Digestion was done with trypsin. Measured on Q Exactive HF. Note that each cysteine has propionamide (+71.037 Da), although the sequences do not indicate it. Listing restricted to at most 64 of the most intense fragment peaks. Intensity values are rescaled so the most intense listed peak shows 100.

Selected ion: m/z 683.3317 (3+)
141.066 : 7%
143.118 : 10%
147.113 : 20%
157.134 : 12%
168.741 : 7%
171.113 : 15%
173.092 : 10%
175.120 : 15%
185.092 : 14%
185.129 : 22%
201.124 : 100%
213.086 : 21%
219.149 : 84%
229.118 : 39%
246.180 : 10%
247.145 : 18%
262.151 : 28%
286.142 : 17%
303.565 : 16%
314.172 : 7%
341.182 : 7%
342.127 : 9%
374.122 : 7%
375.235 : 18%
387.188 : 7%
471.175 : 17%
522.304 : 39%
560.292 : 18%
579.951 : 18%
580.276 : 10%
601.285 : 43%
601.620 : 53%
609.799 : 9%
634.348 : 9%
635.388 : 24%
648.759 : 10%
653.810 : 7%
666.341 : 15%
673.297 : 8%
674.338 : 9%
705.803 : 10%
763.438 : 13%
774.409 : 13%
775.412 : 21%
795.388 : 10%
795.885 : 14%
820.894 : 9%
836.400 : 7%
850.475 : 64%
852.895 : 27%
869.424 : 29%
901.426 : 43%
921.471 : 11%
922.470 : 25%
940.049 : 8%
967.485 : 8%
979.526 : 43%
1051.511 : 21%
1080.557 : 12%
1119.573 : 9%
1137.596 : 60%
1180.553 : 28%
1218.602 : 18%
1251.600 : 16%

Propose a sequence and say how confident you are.
#1 FVPDEEIGGHQGM[Oxidation]ELFVK: 99%

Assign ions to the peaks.
147.11 → y1
219.15 → a2
246.18 → y2
247.15 → b2
374.12 → int. DEE
471.18 → int. PDEE
601.29 → y11-NH3²⁺
609.80 → y11²⁺
634.35 → y12-CH4SO²⁺
635.39 → y5
666.34 → y12²⁺
795.39 → y14²⁺
795.89 → y14²⁺ 13C
852.90 → y15²⁺
869.42 → y16-CH4SO²⁺
901.43 → y16²⁺
967.49 → y8
1218.60 → y11

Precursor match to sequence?
Error +0.6 ppm vs. calculated m/z 683.3313.